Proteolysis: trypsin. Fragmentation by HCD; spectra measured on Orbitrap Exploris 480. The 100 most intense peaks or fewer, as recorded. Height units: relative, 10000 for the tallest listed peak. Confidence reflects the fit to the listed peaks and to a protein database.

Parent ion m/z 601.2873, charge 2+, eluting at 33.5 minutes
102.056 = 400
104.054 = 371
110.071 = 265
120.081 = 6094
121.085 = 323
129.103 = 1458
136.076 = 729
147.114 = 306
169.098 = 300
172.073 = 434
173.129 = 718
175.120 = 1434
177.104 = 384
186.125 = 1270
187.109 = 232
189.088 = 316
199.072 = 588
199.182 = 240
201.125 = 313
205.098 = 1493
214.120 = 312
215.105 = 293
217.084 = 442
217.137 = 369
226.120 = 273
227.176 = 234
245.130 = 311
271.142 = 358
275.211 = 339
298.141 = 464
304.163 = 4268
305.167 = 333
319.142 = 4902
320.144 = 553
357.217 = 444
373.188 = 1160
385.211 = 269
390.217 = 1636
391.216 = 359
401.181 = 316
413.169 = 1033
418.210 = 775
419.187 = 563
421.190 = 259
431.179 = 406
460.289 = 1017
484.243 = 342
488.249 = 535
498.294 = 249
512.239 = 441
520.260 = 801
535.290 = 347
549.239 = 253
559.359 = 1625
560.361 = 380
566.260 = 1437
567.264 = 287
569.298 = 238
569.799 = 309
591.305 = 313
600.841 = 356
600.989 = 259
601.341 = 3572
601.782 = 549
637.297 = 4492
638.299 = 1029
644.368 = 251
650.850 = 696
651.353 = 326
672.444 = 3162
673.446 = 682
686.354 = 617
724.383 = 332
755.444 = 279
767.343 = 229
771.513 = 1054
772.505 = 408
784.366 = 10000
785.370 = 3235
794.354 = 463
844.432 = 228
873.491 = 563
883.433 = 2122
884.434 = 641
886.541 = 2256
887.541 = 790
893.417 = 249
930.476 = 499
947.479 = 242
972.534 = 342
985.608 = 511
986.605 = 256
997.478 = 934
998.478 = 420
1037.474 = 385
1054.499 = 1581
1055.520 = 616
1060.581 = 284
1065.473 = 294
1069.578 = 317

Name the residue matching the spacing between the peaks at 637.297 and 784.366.
The peaks are 147.069 apart, matching phenylalanine (F) with residue mass 147.068.

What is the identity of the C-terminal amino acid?
Arginine, written R.

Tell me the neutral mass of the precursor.
1200.560 Da = 2 × (m/z − 1.00728).

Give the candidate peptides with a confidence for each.
FGNVFAFDER, 0.99

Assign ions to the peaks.
mz,ion
784.366,y6
120.081,immonium F
319.142,b3
637.297,y5
304.163,y2
785.370,y6 13C
883.433,y7
390.217,a4
1054.499,y9
205.098,b2
566.260,y4
175.120,y1
186.125,int. NV-CO
638.299,y5 13C
997.478,y8
418.210,b4
884.434,y7 13C
419.187,y3
320.144,b3 13C
172.073,int. GN
998.478,y8 13C
102.056,immonium E
1037.474,y9-NH3
177.104,a2
391.216,a4 13C
271.142,int. GNV
305.167,y2 13C
121.085,immonium F 13C
401.181,b4-NH3
214.120,int. NV
567.264,y4 13C
767.343,y6-NH3
Looks chimeric with: ESVDVLVTALR (2+, m/z 601.35): b2 217.084, b4 431.179, y4 460.289, y5 559.359, y6 672.444, y7 771.513, y8 886.541, y9 985.608